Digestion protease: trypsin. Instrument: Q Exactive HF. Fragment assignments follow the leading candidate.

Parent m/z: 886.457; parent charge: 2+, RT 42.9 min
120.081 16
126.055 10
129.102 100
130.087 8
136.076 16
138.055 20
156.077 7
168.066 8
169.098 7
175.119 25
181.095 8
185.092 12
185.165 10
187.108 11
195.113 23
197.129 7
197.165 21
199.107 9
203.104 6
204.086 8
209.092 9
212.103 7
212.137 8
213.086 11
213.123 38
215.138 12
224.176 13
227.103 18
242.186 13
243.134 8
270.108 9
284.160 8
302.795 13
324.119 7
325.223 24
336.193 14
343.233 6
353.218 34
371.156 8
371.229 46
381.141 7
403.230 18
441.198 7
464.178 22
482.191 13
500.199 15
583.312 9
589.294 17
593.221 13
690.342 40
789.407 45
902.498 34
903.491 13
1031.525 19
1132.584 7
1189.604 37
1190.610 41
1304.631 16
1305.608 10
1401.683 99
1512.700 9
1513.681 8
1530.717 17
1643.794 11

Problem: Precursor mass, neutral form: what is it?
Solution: M = (m/z − 1.00728) × 2 = 1770.899 Da.

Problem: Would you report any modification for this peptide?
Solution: Nope.

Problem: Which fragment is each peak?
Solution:
y1: 175.119
int. PD-CO: 185.092
int. EP-CO: 199.107
int. EP-H2O: 209.092
int. PD: 213.086
int. IE-CO: 215.138
b2-H2O: 224.176
int. EP: 227.103
b2: 242.186
int. IE: 243.134
int. PDG: 270.108
a3: 343.233
b3-H2O: 353.218
int. PDGT: 371.156
b3: 371.229
y3: 403.230
int. PDGTE: 500.199
b5: 583.312
y5: 589.294
y6: 690.342
y7: 789.407
y8: 902.498
y10: 1132.584
y11: 1189.604
y11 13C: 1190.610
y12: 1304.631
y13: 1401.683
y14: 1530.717

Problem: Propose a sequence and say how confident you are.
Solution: KIEPDGTEIVTGEVER
P(correct): 99%
Next best: none in contention

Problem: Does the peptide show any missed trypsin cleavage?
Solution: Cleavage was missed after K1, for a total of 1.

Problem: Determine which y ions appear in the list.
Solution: y1, y3, y5, y6, y7, y8, y10, y11, y12, y13 and y14.

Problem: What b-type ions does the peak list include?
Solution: b2, b3 and b5.

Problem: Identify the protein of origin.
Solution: Uncharacterized protein (ALT_0287, A0AAN4PBG3, Aspergillus lentulus), residues 27 to 42.